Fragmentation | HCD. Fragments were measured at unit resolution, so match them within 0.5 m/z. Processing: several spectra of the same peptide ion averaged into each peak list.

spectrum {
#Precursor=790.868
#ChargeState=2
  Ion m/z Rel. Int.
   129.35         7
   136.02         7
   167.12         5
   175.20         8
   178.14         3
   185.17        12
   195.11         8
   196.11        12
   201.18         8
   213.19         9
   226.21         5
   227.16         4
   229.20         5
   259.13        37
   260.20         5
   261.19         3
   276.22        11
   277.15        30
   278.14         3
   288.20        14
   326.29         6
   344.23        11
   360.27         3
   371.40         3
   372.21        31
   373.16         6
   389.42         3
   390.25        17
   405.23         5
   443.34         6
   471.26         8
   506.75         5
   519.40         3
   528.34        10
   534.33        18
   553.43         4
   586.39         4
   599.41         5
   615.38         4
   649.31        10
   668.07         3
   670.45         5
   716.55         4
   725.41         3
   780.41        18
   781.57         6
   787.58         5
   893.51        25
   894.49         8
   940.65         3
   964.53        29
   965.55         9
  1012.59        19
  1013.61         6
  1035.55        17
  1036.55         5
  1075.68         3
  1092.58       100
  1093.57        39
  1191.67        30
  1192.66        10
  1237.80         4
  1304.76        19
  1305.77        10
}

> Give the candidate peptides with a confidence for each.
EM(+15.99)LVGAALMDEETR [99%]

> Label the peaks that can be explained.
175.20 = y1 | 259.13 = b2-H2O | 276.22 = y2 | 277.15 = b2 | 372.21 = b3-H2O | 373.16 = b3-H2O M+1 | 390.25 = b3 | 405.23 = y3 | 471.26 = b4-H2O | 528.34 = b5-H2O | 534.33 = y4 | 599.41 = b6-H2O | 649.31 = y5 | 670.45 = b7-H2O | 780.41 = y6 | 781.57 = y6 M+1 | 893.51 = y7 | 894.49 = y7 M+1 | 964.53 = y8 | 965.55 = y8 M+1 | 1035.55 = y9 | 1036.55 = y9 M+1 | 1092.58 = y10 | 1093.57 = y10 M+1 | 1191.67 = y11 | 1192.66 = y11 M+1 | 1304.76 = y12 | 1305.77 = y12 M+1

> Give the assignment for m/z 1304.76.
Assignment for m/z 1304.76: y12, i.e. the last 12 residues (LVGAALMDEETR), charge 1+.

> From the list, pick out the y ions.
y1, y2, y3, y4, y5, y6, y7, y8, y9, y10, y11 and y12.